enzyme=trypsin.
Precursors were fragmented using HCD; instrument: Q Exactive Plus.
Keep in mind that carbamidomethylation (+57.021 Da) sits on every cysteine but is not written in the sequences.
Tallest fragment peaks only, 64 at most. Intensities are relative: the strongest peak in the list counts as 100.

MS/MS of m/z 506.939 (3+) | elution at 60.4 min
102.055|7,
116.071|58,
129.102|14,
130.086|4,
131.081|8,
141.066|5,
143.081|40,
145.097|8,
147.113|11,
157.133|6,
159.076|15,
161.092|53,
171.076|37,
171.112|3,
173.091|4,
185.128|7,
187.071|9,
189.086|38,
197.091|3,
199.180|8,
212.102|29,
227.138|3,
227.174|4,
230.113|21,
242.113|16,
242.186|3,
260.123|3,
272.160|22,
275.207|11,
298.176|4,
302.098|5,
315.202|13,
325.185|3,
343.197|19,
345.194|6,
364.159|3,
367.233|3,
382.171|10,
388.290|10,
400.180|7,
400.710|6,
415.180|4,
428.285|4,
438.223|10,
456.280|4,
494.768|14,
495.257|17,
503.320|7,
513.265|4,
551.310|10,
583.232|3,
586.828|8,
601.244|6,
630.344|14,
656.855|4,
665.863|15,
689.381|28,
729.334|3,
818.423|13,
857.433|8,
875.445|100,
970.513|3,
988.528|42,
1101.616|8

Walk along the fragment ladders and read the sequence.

A neutral mass of 1517.795 Da follows from the precursor at m/z 506.939 with charge 3+.

y ions, from the C-terminus, starting at water plus a proton (19.018):
y1 147.113: +128.095 = K
y2 275.207: +128.094 = K
y3 388.290: +113.083 = L/I
y4 503.320: +115.030 = D
y? 689.381: +186.061 = perhaps W, or A + D, or E + G (order unknown)
y? 818.423: +129.042 = E
y? 875.445: +57.022 = G
y? 988.528: +113.083 = L/I
y? 1101.616: +113.088 = L/I
Going from the last y ion to the whole peptide (MH+): 417.19 = an open gap

Take a proton (1.007) as the start and read the b series from the N-terminus:
b2 189.086: +188.079 = perhaps G + M, or S + T (order unknown)
b3 260.123: +71.037 = A

From b 260.123, y 1101.616 and the neutral mass: 158.07 = perhaps A + S, or G + T (order unknown)

Combined: {188.079}A{158.07}LLGE{186.061}DLKK. These steps give only the mass of each gap. I and L are not distinguished.

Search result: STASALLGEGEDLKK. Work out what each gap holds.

ST weighs 188.080, for the gap of 188.079.
SA weighs 158.069, for the gap of 158.07.
GE weighs 186.064, for the gap of 186.061.
Calculated mass 1517.794 Da; observed 1517.795 Da.

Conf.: 0.99
Labelled peaks:
147.113: y_1
275.207: y_2
388.290: y_3
503.320: y_4
689.381: y_6
345.194: y_6++
818.423: y_7
875.445: y_8
438.223: y_8++
988.528: y_9
494.768: y_9++
1101.616: y_10
551.310: y_10++
586.828: y_11++
630.344: y_12++
665.863: y_13++
189.086: b_2
260.123: b_3
129.102: y_1-H2O
130.086: y_1-NH3
400.710: y_7-H2O++
857.433: y_8-H2O
970.513: y_9-H2O
656.855: y_13-H2O++
171.076: b_2-H2O
242.113: b_3-H2O
400.180: b_5-H2O
513.265: b_6-H2O
161.092: a_2
131.081: internal AS-CO
141.066: internal AS-H2O
145.097: internal TA-CO
157.133: internal AL-CO
159.076: internal AS
171.112: internal LG
173.091: internal TA
185.128: internal AL
187.071: internal GE
199.180: internal LL-CO
212.102: internal ASA-H2O
227.174: internal LL
230.113: internal ASA
242.186: internal LK
272.160: internal SAL
302.098: internal GED
343.197: internal ASAL
415.180: internal GEDL
102.055: imm(E)